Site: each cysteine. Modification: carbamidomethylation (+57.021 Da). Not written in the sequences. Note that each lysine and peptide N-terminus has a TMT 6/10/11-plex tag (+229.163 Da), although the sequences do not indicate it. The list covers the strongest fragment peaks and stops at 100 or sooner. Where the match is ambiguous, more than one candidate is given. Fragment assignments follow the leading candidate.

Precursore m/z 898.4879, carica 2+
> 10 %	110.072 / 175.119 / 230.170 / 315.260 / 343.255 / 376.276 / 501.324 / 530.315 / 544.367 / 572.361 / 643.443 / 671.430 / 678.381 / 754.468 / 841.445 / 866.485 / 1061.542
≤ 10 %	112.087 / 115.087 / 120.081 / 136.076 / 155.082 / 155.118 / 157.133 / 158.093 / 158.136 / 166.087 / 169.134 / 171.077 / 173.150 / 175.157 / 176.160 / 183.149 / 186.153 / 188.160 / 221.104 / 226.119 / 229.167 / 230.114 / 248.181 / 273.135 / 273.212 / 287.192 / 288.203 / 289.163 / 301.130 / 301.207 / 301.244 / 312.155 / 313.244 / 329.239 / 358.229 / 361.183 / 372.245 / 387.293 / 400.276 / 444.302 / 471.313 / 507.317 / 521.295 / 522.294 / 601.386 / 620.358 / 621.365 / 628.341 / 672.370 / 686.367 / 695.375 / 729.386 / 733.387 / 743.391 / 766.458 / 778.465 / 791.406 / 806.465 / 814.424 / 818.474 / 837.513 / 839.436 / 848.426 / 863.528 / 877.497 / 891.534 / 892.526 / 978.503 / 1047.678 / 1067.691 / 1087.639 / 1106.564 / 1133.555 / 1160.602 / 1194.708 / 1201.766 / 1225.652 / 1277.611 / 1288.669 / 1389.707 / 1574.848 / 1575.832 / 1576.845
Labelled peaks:
110.072  immonium H
136.076  immonium Y
230.114  int(TGA)
230.170  intact tag
315.260  a1
343.255  b1
376.276  y1
444.302  b2
501.324  b3
507.317  y2
544.367  a4
572.361  b4
621.365  y3
671.430  b5
678.381  y4
754.468  b6-CH4SO
841.445  y5
866.485  prec-CH4SO²⁺
978.503  y6
1061.542  y7-CH4SO
1160.602  y8-CH4SO
1225.652  b10-CH4SO
1288.669  y10-CH4SO
1389.707  y11-CH4SO
Top hit: LTGAVM[Oxidation]HYGNMK
Conf.: 0.99
Mods: oxidation on M6
Formula: C73[13C]8H132N18[15N]2O21S2
Calculated mass: 1794.9526 Da
Error: +4.8 ppm
Intensity explained: 59%
Measured neutral mass: 1794.961 Da
Residues whose order the peaks leave open: none

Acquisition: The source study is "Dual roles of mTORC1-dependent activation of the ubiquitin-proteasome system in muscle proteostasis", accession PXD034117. Sample species: Mus musculus. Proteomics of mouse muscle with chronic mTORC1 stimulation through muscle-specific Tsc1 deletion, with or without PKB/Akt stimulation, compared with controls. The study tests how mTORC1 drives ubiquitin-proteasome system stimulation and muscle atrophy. Conditions of this sample: material: skeletal muscle. The protease used was trypsin. Run on Q Exactive HF.